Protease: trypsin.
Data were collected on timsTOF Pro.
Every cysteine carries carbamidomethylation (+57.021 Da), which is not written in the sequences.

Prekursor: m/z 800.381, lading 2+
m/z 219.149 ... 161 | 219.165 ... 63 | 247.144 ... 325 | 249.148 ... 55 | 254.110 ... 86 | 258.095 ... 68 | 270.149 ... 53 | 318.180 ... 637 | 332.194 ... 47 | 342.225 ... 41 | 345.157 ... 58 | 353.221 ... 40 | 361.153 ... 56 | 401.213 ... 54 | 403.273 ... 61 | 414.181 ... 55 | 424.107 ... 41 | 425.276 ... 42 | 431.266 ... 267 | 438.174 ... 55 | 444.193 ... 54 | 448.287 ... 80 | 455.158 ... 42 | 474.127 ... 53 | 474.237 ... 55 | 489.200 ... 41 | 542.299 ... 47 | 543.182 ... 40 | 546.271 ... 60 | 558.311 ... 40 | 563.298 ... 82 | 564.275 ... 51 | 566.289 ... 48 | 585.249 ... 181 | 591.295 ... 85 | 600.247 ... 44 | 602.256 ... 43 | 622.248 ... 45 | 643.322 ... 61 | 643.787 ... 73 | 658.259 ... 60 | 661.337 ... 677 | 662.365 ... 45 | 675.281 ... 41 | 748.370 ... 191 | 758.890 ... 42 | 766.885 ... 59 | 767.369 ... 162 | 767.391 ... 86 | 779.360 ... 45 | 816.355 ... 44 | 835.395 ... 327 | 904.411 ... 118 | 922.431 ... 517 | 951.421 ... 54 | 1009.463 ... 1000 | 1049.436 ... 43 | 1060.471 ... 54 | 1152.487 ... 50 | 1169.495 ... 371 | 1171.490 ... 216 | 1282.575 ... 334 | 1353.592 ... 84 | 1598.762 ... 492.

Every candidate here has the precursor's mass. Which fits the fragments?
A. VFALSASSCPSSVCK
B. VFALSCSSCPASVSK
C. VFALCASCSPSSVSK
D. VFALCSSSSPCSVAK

Chosen: D (VFALCSSSSPCSVAK). Matched b and y ions stand at 7 for A, 10 for B, 9 for C and 14 for D.

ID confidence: high, 99%
Ions assigned: 564.28 = y5+, 661.34 = y6+, 748.37 = y7+, 835.40 = y8+, 922.43 = y9+, 1009.46 = y10+, 1169.50 = y11+, 585.25 = y11++, 1282.58 = y12+, 1353.59 = y13+, 247.14 = b2+, 318.18 = b3+, 431.27 = b4+, 591.30 = b5+, 546.27 = y5-H2O+, 643.32 = y6-H2O+, 904.41 = y9-H2O+, 219.15 = a2+, 403.27 = a4+, 563.30 = a5+, 332.19 = int FAL, 345.16 = int ALC, 361.15 = int LCS, 444.19 = int PCSV